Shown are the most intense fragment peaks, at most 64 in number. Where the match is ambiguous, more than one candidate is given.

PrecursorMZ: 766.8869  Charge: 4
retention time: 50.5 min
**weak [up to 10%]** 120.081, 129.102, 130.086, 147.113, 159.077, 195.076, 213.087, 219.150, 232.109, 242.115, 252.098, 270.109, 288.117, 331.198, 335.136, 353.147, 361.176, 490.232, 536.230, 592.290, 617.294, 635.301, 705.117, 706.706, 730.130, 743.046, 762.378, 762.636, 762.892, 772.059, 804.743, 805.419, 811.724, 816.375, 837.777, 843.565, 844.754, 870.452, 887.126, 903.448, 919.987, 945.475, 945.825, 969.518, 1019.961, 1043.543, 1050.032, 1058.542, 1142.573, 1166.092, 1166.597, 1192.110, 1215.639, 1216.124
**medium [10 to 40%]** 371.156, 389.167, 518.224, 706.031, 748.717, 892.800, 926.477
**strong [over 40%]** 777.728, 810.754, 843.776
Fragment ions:
147.113 → y1
592.290 → y6
903.448 → y9
1058.542 → y20++
706.031 → y20+++
748.717 → y21+++
1166.092 → y22++
777.728 → y22+++
1215.639 → y23++
810.754 → y23+++
843.776 → y24+++
892.800 → y25+++
926.477 → y26+++
945.475 → y27+++
288.117 → b3
389.167 → b4
536.230 → b5
635.301 → b6
129.102 → y1-H2O
130.086 → y1-NH3
1050.032 → y20-NH3++
213.087 → b2-H2O
270.109 → b3-H2O
371.156 → b4-H2O
518.224 → b5-H2O
617.294 → b6-H2O
1142.573 → b11-NH3
762.378 → precursor-H2O++++
762.636 → precursor-NH3++++
159.077 → internal-TG
120.081 → imm F
762.892 → precursor-NH3++++ isotope
1166.597 → y22++ isotope
Proposed sequence: [Acetyl]-STGTFVVSQPLNYRGGARVEPVDASGTEK
ID confidence: 0.90
Mods: acetylation on the N-terminus
Theoretical neutral mass: 3063.5261 Da
Observed mass: 3063.518 Da

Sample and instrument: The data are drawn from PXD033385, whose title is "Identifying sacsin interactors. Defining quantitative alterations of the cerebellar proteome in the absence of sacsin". The study covers Homo sapiens and Mus musculus. Conditions of this sample: strain: C57BL/6; material: cerebellum; genotype: wild type; extract: whole tissue lysate (8 M urea); method: Orbitrap Exploris 480. The sample was digested using trypsin. Fragmentation mode: HCD.